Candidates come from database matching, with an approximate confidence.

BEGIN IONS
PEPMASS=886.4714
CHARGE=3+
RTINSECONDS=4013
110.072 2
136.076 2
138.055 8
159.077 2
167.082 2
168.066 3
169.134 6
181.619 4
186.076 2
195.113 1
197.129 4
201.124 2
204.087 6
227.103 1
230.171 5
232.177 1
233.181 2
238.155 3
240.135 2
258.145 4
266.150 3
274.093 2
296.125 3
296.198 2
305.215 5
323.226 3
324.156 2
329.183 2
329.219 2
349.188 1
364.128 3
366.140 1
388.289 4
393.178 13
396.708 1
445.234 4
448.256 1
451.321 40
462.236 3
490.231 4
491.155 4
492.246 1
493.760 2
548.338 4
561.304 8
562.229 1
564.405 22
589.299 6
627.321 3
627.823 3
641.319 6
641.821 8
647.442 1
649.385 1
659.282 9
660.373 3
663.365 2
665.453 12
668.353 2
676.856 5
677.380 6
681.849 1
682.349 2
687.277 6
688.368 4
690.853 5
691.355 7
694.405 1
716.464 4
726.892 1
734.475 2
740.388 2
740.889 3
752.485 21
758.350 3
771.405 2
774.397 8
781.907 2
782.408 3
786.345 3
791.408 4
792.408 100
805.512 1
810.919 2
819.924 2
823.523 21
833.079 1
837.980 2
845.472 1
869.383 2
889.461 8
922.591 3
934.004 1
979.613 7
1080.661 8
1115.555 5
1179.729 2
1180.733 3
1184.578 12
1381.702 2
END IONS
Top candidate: [Acetyl]-SDK[TMTpro]DPPES[Phospho]PVVTGVASTLK[TMTpro], 0.99
PTMs: acetylation on the N-terminus, a TMTpro tag on K3, phosphorylation on S8 and a TMTpro tag on K19
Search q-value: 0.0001
From protein: Protein FAM114A2 (Fam114a2, Q8VE88)
Location: 2-20
Protein's organism: Mus musculus
Precursor neutral mass: 2656.392 Da
Order not fixed by the main ion series: S1-K3, S8-V10
Peak labels:
792.408: b4
451.321: y1
564.405: y2
823.523: y5
752.485: y4
665.453: y3
1184.578: b8-H3PO4
774.397: b4-H2O
1080.661: y8
641.821: b9-H3PO4(2+) M+1
889.461: b5
691.355: b10-H3PO4(2+) M+1
979.613: y7
677.380: b3
641.319: b9-H3PO4(2+)
169.134: int PV-CO
687.277: int PPES[Phospho]PV
305.215: intact tag
690.853: b10-H3PO4(2+)
1115.555: b7
197.129: int PV
445.234: b5(2+)
258.145: int VTG
548.338: int DK[TMTpro]
491.155: int PPES[Phospho]
922.591: y6
364.128: int S[Phospho]PV
740.889: b11-H3PO4(2+) M+1
1180.733: y9 M+1
324.156: int PPE
740.388: b11-H3PO4(2+)
159.077: int TG
240.135: int VTG-H2O
1179.729: y9
663.365: int DK[TMTpro]D
201.124: int VT
296.198: int PVV
734.475: y4-H2O
493.760: b6(2+)
329.183: int TGVA
805.512: y5-H2O
195.113: int PP
396.708: b4(2+)
227.103: int PE
647.442: y3-H2O
649.385: a3

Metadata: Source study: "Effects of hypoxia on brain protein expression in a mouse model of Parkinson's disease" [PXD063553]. The sample material stems from Mus musculus. Conditions of this sample: strain: C57BL/6J; material: substantia nigra; extract: phosphopeptide enrichment (Fe-NTA); method: TMTpro multiplex, Orbitrap LC-MS/MS; mixed conditions: alpha-synuclein monomer or preformed fibril injection, normoxia (21% oxygen) or hypoxia (11% oxygen). The proteins were cleaved with trypsin. Dissociation method: HCD.